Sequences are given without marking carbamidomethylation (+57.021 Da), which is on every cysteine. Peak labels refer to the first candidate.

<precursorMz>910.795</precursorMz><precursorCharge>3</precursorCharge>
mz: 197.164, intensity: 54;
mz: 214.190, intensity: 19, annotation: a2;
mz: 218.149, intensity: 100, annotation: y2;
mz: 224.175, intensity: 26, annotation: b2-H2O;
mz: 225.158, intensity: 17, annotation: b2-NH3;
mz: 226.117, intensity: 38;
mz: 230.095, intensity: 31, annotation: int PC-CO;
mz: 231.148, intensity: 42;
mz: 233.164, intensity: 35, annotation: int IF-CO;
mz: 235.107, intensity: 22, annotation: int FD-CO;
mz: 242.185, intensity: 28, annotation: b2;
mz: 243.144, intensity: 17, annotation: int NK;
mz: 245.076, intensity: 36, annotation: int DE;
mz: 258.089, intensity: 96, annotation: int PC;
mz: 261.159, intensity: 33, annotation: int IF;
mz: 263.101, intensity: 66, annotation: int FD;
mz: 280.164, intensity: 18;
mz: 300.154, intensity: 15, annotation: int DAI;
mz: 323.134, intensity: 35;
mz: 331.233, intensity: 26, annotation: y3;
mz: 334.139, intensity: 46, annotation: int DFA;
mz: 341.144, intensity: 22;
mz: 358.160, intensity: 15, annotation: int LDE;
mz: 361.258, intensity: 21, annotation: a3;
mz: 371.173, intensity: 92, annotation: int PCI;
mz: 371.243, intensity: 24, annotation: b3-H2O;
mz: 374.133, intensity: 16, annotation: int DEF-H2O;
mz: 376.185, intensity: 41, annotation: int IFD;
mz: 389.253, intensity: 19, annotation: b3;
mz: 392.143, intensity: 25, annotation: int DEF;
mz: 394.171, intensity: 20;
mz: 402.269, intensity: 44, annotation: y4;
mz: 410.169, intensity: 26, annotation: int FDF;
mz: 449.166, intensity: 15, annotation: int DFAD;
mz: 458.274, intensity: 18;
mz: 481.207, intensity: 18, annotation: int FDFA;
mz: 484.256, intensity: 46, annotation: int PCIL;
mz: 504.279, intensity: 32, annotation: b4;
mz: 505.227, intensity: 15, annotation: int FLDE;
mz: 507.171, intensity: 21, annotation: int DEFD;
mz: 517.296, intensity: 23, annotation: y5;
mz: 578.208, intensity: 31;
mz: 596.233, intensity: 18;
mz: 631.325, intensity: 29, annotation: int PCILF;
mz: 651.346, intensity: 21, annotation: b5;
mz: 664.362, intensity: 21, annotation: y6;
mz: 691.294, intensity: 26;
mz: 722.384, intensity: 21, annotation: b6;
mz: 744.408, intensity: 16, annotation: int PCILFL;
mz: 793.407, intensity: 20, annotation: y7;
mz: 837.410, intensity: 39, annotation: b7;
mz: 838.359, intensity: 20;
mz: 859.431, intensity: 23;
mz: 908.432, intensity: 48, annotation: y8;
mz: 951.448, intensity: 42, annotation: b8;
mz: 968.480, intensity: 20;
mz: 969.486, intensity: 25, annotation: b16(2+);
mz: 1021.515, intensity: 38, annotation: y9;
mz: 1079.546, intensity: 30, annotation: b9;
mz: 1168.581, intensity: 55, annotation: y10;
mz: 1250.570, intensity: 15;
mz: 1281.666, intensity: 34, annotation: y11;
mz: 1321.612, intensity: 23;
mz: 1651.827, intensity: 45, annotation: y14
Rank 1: KIFDFADNKPCILFLDEFDAIAK (very high)
Modifications: only the fixed ones
Molecular formula: C128H192N28O36S
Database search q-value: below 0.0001

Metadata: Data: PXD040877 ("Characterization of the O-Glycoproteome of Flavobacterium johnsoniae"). The biological material was derived from Flavobacterium johnsoniae UW101. Recorded for this sample: strain: UW101; material: soluble fraction; extract: SDS-PAGE gel bands, trypsin digest. Protein digestion was performed with trypsin. The experiment used Orbitrap Fusion Lumos as its mass spectrometer.